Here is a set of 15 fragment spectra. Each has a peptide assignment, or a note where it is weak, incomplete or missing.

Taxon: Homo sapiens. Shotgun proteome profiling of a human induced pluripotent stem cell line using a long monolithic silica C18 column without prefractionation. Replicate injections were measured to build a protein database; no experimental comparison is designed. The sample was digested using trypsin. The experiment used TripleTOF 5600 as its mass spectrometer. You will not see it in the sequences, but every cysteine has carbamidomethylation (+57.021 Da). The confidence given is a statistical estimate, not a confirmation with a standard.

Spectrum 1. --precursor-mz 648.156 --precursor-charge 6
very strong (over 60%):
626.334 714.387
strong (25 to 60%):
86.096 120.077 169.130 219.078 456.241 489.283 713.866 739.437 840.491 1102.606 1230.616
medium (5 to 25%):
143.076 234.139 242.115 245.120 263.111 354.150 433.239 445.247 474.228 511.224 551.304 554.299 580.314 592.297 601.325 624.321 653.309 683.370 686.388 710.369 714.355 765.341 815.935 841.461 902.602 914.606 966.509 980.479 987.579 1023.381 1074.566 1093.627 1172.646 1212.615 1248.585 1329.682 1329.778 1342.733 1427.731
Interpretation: SMSCPSTGLTEDILTHIGNVASSVPVENFTIHGGLSR
Confidence: 0.60
Also possible: another sequence or form (prob. 0.40)
Observed mass: 3882.892 Da
Ions assigned:
L/I immonium: 86.096
b2: 219.078
y2-NH3: 245.120
int. PSTGL: 456.241
y5: 489.283
y6: 626.334
y13 2+: 713.866
y11-H2O: 1212.615
y11: 1230.616
y12: 1329.682

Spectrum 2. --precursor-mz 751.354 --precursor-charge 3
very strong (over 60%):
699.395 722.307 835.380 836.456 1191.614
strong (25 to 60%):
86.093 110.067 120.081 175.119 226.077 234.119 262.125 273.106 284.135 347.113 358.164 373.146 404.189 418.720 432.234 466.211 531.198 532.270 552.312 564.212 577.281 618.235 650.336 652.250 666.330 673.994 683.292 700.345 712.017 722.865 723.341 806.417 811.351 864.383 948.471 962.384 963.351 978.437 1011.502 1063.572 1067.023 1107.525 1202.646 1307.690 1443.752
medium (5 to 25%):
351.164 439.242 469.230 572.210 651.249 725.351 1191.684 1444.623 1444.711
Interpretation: CWFLAWNPAGTLLASCGGDR
Confidence: 0.90
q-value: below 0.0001 | Observed mass: 2251.040 Da | Order taken from the database: C1-W2, F3-W6, P8-T11, L13-A14, G17-D19
Ions assigned:
L/I immonium: 86.093
F immonium: 120.081
y1: 175.119
b2: 347.113
y4: 404.189
y9-NH3 2+: 466.211
y5: 564.212
y6: 651.249
y8: 835.380
b6: 864.383
y9: 948.471
b7: 978.437

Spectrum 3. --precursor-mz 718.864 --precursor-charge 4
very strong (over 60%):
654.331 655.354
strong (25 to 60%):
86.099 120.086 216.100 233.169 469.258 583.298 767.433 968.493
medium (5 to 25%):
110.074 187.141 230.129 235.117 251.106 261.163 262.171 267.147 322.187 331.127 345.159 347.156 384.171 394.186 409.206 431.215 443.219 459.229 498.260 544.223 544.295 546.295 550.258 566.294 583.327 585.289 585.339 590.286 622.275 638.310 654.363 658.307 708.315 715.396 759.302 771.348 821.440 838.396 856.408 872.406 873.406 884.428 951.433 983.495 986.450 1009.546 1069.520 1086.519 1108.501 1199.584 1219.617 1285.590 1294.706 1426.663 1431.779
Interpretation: FLTNMTITNDYQHLLVNSIANFFR
Confidence: 0.90
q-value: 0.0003 | Observed mass: 2871.427 Da | Order taken from the database: F1-L2, T3-V16, N17-S18, F23-R24
Ions assigned:
L/I immonium: 86.099
H immonium: 110.074
a2: 233.169
b2: 261.163
y2: 322.187
int. TND: 331.127
b4-NH3: 459.229
y3: 469.258
y4: 583.298
y5: 654.331
y6: 767.433
b14-NH3 2+: 838.396
y8: 968.493

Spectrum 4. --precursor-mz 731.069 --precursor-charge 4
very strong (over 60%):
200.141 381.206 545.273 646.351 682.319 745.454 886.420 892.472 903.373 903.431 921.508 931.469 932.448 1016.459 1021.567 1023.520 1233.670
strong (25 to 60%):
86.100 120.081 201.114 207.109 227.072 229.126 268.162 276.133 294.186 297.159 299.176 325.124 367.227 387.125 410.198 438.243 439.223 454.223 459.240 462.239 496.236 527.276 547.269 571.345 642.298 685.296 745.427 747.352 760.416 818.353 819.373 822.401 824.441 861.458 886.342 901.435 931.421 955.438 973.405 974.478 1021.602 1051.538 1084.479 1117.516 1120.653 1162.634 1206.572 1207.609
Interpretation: KADMVNEDLLSDGTSENESGFWDSFK
Confidence: 0.90
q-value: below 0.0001 | Observed mass: 2920.247 Da | Order taken from the database: K1-A2, D3-V5, N6-D8, L10-S19, G20-F21, F25-K26
Ions assigned:
F immonium: 120.081
b2: 200.141
y2: 294.186
b3-H2O: 297.159
y3: 381.206
y4: 496.236
b5: 545.273
b6-NH3: 642.298
y5: 682.319
y7: 886.420
b8: 903.373
y8-H2O: 955.438
b9: 1016.459
y9-H2O: 1084.479

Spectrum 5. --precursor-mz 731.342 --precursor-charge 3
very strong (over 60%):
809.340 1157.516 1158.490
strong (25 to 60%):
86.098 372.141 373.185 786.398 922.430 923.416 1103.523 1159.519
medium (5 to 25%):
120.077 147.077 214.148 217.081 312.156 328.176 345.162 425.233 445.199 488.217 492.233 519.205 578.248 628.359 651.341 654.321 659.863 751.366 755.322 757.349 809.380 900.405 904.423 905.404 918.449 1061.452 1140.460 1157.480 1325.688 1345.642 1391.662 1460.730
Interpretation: SSFDPFQLIPCNFFSEEK
Confidence: 0.90
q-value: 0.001 | Observed mass: 2191.004 Da | Order taken from the database: S1-Q7, P10-C11, N12-F14, S15-K18
Ions assigned:
L/I immonium: 86.098
a2: 147.077
int. PFQ: 373.185
y4: 492.233
b7: 809.340
y7: 900.405
b8-H2O: 904.423
b8-NH3: 905.404
b8: 922.430
y9-NH3: 1140.460
y9: 1157.480

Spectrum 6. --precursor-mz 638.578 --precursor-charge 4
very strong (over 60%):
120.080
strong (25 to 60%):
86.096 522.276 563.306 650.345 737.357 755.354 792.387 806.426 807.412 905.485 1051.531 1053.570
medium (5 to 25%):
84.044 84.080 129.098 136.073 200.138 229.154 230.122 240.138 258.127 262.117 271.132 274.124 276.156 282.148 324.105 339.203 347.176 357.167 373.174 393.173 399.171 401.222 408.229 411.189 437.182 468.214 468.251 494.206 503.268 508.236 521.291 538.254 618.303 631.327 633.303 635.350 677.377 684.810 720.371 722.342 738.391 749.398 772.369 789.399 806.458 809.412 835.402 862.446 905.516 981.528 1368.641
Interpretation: (pyro)-QKVEGTEPTTAFNLFVGNLNFNK
Confidence: 0.90
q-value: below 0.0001 | Observed mass: 2550.283 Da | Order taken from the database: Q1-K2, G5-E7, P8-F15, F21-K23
Ions assigned:
a1: 84.044
L/I immonium: 86.096
F immonium: 120.080
b2: 240.138
b3: 339.203
y3: 408.229
b4: 468.251
b5-NH3: 508.236
y4: 522.276
y5: 635.350
b7-H2O: 737.357
y6: 749.398
b7: 755.354
y7-NH3: 789.399
y7: 806.426
b8-NH3: 835.402
y8: 905.485
b13-H2O: 1368.641

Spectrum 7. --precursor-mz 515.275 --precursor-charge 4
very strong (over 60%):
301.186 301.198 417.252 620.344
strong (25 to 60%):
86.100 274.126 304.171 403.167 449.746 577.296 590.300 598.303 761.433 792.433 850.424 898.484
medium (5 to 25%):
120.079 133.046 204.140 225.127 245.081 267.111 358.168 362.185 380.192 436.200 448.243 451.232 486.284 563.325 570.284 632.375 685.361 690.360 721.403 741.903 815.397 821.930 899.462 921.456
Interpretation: FGVICLEDLIHEIAFPGK
Confidence: 0.90
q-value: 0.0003 | Observed mass: 2057.071 Da | Order taken from the database: F1-V3, C5-L6, D8-I10, I13-F15, P16-K18
Ions assigned:
F immonium: 120.079
y3: 301.186
b3: 304.171
int. IHE-H2O: 362.185
int. IHE: 380.192
int. CLE: 403.167
b4: 417.252
y8 2+: 449.746
int. HEIA: 451.232
y11 2+: 620.344
y6: 632.375
b6: 690.360
y7: 761.433
y8: 898.484

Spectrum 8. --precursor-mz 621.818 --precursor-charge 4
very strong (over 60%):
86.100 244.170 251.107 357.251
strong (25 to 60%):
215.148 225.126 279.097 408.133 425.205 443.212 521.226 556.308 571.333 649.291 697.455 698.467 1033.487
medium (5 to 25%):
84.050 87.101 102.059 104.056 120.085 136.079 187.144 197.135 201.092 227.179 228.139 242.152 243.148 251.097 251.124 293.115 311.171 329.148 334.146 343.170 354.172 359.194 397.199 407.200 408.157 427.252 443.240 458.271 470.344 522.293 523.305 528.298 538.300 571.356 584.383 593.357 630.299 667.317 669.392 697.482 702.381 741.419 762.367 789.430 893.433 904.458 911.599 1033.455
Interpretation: ELEALIQNLDNVVEDSMLVDPK
Confidence: 0.90
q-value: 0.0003 | Observed mass: 2483.243 Da | Order taken from the database: E1-A4, Q7-V13, P21-K22
Ions assigned:
L/I immonium: 86.100
L/I immonium iso1: 87.101
M immonium: 104.056
b2-H2O: 225.126
y2: 244.170
int. DNV: 329.148
b3-H2O: 354.172
y3: 359.194
b4-H2O: 425.205
b4: 443.212
y4: 458.271
b5-H2O: 538.300
b5: 556.308
y5: 571.356
b6: 669.392
y6: 702.381
y7: 789.430
y8: 904.458
y9: 1033.487

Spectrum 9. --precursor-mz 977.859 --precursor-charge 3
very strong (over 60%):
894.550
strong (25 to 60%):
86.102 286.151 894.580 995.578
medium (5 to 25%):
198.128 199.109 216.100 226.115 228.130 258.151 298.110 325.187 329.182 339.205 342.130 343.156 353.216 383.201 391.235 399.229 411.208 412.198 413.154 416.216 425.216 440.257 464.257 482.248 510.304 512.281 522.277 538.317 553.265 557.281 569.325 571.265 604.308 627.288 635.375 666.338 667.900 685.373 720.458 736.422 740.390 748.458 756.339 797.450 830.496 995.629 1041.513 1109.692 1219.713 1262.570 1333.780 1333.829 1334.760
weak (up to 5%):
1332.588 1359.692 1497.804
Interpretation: DGLLGDILQDLNTETPQITPPPVMILK
Confidence: 0.60
Also possible: another sequence or form (prob. 0.40)
Observed mass: 2930.555 Da
Ions assigned:
int. LNT: 329.182
int. PPPV: 391.235
b4: 399.229
b6-H2O: 553.265
b6: 571.265
b7-H2O: 666.338
b8: 797.450
y8: 894.550
y9: 995.578
y11-NH3: 1219.713
y12: 1333.780

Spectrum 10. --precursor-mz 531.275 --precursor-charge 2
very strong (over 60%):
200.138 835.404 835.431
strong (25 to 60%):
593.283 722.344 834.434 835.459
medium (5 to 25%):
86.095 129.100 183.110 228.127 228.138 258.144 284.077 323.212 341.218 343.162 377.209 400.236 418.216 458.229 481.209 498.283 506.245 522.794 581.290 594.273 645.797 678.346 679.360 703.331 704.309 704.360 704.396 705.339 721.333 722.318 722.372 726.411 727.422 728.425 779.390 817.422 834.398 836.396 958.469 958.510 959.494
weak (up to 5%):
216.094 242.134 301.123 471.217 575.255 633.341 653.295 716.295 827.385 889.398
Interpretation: NILQSETEK
Confidence: 0.99
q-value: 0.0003 | Observed mass: 1060.535 Da | Order taken from the database: N1-I2, T7-K9
Ions assigned:
L/I immonium: 86.095
a2: 200.138
b2: 228.138
y2-H2O: 258.144
b3-H2O: 323.212
b3: 341.218
y3: 377.209
int. LQSE: 458.229
y4: 506.245
y5: 593.283
y6-H2O: 703.331
y6-NH3: 704.309
y6: 721.333
y7: 834.434

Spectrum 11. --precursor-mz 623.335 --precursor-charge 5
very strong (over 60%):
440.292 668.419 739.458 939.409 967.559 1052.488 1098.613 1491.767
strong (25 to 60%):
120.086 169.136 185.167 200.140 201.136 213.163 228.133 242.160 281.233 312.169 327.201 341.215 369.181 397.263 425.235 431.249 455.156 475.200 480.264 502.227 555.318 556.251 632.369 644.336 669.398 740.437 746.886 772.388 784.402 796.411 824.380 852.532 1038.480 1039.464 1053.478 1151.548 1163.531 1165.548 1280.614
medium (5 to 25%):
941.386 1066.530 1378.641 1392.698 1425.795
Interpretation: VLNLLWNLAHSDDVPVDIMDLALSAHIK
Confidence: 0.90
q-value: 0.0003 | Observed mass: 3111.639 Da | Order taken from the database: V1-L2, L5-W6, N7-D13, V14-P15, V16-I18, L21-A22, S24-A25, H26-K28
Ions assigned:
a2: 185.167
b2: 213.163
b3: 327.201
y3: 397.263
b4: 440.292
int. HSDD: 455.156
y5: 555.318
y6: 668.419
b6: 739.458
y8: 852.532
y9: 967.559
y10: 1098.613
y13: 1425.795
b13: 1491.767

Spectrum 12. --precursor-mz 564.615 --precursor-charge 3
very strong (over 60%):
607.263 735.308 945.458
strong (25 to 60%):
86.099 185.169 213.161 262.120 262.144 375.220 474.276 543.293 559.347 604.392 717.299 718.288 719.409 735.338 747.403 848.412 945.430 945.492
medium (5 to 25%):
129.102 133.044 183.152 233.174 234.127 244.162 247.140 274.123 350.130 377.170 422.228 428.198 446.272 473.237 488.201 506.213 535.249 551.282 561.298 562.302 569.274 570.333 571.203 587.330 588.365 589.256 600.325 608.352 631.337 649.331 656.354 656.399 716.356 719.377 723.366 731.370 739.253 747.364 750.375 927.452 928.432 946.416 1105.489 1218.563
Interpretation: IVFNLCPLQTEDDK
Confidence: 0.99
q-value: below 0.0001 | Observed mass: 1690.823 Da | Order taken from the database: I1-V2, F3-N4, D13-K14
Ions assigned:
L/I immonium: 86.099
y1-H2O: 129.102
C(cam) immonium: 133.044
a2: 185.169
b2: 213.161
int. FN-CO: 234.127
int. FN: 262.120
y2: 262.144
int. LC: 274.123
y3: 377.170
y8 2+: 473.237
b4: 474.276
y4-H2O: 488.201
y4: 506.213
b5-NH3: 570.333
y5-H2O: 589.256
y5: 607.263
y6-H2O: 717.299
y6-NH3: 718.288
y6: 735.308
b6: 747.403
y7: 848.412
y8-H2O: 927.452
y8-NH3: 928.432
y8: 945.458
y9: 1105.489
y10: 1218.563

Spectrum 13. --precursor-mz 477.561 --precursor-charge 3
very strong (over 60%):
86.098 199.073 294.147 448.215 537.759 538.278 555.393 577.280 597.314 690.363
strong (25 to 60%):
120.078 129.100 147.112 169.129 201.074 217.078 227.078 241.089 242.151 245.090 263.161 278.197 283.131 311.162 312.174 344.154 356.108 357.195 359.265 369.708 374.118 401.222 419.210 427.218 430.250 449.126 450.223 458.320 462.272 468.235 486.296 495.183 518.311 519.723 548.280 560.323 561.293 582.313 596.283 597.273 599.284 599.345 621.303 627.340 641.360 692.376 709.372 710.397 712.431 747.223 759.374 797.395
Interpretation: EDEEEDEPVVIK
Confidence: 0.90
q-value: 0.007 | Observed mass: 1429.661 Da | Order taken from the database: E1-E3, E4-D6, P8-V9, V10-I11
Ions assigned:
L/I immonium: 86.098
y1-H2O: 129.100
y1: 147.112
a2: 217.078
y5 2+: 278.197
b3-H2O: 356.108
y3: 359.265
b3: 374.118
y5: 555.393
b6: 747.223

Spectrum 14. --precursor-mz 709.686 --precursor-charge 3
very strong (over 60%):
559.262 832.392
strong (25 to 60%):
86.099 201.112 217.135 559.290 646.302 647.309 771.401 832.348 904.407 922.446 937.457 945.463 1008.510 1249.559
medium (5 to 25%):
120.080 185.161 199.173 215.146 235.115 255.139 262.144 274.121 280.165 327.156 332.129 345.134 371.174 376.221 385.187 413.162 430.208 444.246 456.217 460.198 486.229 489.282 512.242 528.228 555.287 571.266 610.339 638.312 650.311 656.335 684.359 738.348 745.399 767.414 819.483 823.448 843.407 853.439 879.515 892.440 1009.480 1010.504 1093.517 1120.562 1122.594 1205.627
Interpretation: LVSGSDDFTLFLWSPAEDK
Confidence: 0.90
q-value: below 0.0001 | Observed mass: 2126.036 Da | Order taken from the database: L1-S5, D7-T9, L10-F11, S14-E17, D18-K19
Ions assigned:
L/I immonium: 86.099
F immonium: 120.080
a2: 185.161
y2: 262.144
int. WSP: 371.174
b5: 444.246
b6: 559.262
y6: 646.302
y7: 832.392
b9-H2O: 904.407
y8: 945.463
y10: 1205.627

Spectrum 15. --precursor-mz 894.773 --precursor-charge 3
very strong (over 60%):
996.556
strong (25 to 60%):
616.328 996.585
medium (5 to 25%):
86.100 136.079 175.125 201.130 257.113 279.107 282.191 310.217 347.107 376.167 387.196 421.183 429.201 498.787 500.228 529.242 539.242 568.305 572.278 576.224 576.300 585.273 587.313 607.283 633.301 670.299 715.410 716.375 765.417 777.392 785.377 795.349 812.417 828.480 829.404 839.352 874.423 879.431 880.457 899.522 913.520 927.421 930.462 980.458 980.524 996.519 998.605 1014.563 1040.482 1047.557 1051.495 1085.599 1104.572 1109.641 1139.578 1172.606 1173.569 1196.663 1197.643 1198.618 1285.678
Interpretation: DACFTSLMNTLMTSLPALVQQQGR
Confidence: 0.90
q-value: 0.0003 | Observed mass: 2681.297 Da | Order taken from the database: D1-C3, F4-L7, M8-T13, L18-V19, Q20-R24
Ions assigned:
L/I immonium: 86.100
b3: 347.107
y9 2+: 498.787
y5: 616.328
b7: 795.349
y7: 828.480
y8: 899.522
y9: 996.556
y10: 1109.641
y11: 1196.663